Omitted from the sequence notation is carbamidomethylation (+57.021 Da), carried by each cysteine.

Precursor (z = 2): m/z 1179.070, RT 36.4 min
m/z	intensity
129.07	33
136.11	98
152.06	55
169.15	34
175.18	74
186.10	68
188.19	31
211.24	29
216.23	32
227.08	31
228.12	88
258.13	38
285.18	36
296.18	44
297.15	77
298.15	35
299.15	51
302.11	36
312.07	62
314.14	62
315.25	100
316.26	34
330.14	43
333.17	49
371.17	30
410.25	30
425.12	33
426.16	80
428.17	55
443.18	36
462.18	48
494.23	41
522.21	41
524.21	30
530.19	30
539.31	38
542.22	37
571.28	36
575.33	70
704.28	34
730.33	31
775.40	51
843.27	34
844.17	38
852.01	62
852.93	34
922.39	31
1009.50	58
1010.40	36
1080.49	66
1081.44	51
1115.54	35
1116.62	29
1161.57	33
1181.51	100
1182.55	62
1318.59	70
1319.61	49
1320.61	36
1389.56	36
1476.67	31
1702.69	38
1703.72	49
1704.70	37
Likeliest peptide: VQGQELPESAHTASFAEIESAR (near certain)
Calculated monoisotopic mass: 2356.1295 Da
Matched intensity: 43%
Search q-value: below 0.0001
Organism: Escherichia coli
Precursor neutral mass: 2356.125 Da
Order not fixed by the main ion series: V1-Q2, Q4-E5, P7-E8, S20-A21
Fragment matches:
  1181.51 y11
  228.12 b2
  175.18 y1
  575.33 y5
  1318.59 y12
  1080.49 y10
  852.01 y16++
  1182.55 y11 iso1
  1009.50 y9
  775.40 y7
  1081.44 y10 iso1
  1319.61 y12 iso1
  1703.72 y16 iso1
  333.17 y3
  462.18 y4
  1702.69 y16
  542.22 b5
  1389.56 y13
  1010.40 y9 iso1
  285.18 b3
  704.28 y6
  1476.67 y14
  922.39 y8
  524.21 b5-H2O
  211.24 b2-NH3

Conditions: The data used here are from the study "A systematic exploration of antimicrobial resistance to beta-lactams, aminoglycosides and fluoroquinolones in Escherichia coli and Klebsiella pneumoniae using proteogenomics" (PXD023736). The origin of the sample is Escherichia coli. Sample conditions: material: cell pellet; medium: Mueller-Hinton II broth; time: overnight culture. The proteins underwent trypsin digestion. The fragmentation method was HCD, and the measurements were made on Orbitrap Fusion Lumos. Low-resolution MS/MS; allow 0.5 m/z on fragment masses.